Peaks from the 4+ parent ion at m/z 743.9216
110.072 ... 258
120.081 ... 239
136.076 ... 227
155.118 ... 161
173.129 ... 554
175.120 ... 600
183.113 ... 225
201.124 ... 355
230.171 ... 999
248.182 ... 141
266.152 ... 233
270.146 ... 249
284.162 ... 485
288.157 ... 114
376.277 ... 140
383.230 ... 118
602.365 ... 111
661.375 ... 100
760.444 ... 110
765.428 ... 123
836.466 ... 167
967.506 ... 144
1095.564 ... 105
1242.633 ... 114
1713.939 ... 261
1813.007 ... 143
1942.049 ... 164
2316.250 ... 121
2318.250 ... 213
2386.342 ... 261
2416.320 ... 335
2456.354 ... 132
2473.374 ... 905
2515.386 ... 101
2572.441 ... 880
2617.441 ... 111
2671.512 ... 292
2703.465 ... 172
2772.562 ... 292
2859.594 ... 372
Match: ISTVVSSK(tmt)EVNK(tmt)FQMAYSNLLR
Probability: 99%
Could also be: -
Modified residues: a TMT 6/10/11-plex tag on K8 and a TMT 6/10/11-plex tag on K12
Chemical formula: C127[13C]8H224N32[15N]2O38S
Error: +0.1 ppm
Observed mass: 2971.657 Da
Order not fixed by the main ion series: S7-K8, N11-K12, S18-L21
Peaks accounted for: 175.12 y1; 602.37 y5; 765.43 y6; 836.47 y7; 967.51 y8; 1095.56 y9; 1242.63 y10; 1713.94 y12; 1813.01 y13; 1942.05 y14; 2386.34 y16; 2473.37 y17; 2572.44 y18; 2671.51 y19; 2772.56 y20; 2859.59 y21; 201.12 b2; 2456.35 y17-NH3; 183.11 b2-H2O; 284.16 b3-H2O; 383.23 b4-H2O; 173.13 a2; 270.15 int. STV-H2O; 288.16 int. STV; 661.38 int. SSK(tmt)E; 120.08 imm(F); 136.08 imm(Y); 230.17 tag ion

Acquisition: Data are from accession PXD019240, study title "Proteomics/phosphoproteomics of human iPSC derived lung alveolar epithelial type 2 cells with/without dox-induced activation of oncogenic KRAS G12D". Organism: Homo sapiens. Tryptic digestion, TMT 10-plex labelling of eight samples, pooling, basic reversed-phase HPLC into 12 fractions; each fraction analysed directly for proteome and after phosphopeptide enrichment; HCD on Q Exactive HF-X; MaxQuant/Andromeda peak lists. Recorded for this sample: strain: iPSC line with NKX2-1 GFP and SFTPC tdTomato reporters; material: iPSC-derived alveolar epithelial type 2 cells; genotype: doxycycline-inducible KRAS G12D in AAVS1; extract: whole proteome; tmt mix: doxycycline vs vehicle. Protease used: trypsin. Instrument used: Q Exactive HF-X. Charge deconvolution was applied to those fragments whose charge was readable.